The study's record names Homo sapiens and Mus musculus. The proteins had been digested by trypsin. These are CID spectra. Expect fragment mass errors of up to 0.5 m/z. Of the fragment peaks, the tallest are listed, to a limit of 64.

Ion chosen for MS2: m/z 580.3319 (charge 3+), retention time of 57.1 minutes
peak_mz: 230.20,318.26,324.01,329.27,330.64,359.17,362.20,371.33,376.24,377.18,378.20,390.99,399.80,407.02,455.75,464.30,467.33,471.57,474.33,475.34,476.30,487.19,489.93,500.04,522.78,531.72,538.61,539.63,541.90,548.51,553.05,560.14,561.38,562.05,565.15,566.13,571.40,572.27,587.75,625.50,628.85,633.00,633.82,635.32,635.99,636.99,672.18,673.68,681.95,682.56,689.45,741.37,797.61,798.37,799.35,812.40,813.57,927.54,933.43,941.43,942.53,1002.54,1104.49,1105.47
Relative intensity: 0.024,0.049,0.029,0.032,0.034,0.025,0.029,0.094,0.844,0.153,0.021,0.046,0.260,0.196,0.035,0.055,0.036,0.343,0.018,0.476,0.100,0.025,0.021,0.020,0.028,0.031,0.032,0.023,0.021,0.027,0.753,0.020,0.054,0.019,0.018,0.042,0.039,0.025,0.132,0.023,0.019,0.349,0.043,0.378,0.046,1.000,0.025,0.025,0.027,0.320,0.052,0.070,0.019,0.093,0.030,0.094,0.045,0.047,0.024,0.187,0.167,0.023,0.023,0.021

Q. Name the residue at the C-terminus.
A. Lysine, symbol K.

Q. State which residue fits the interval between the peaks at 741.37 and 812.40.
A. The step is 71.03; alanine (A) has residue mass 71.04 and matches it.

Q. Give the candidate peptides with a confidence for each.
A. [TMT6plex]-VPTTLAEYC[Carbamidomethyl]VK[TMT6plex] (prob. 99%)

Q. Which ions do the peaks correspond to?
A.
mz,ion
318.26,y3²⁺
329.27,b1
359.17,y1-NH3
362.20,b5-H2O²⁺
371.33,b5²⁺
376.24,y1
377.18,y1 13C
399.80,y4²⁺
407.02,b6²⁺
464.30,y5²⁺
471.57,b7²⁺
475.34,y2
476.30,y2 13C
553.05,b8²⁺
633.00,b9²⁺
635.32,y3
682.56,b10²⁺
741.37,b5
798.37,y4
799.35,y4 13C
812.40,b6
813.57,b6 13C
927.54,y5
941.43,b7
1104.49,b8

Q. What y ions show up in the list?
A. y1, y2, y3, y4 and y5.

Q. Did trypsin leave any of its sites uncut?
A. The peptide contains none.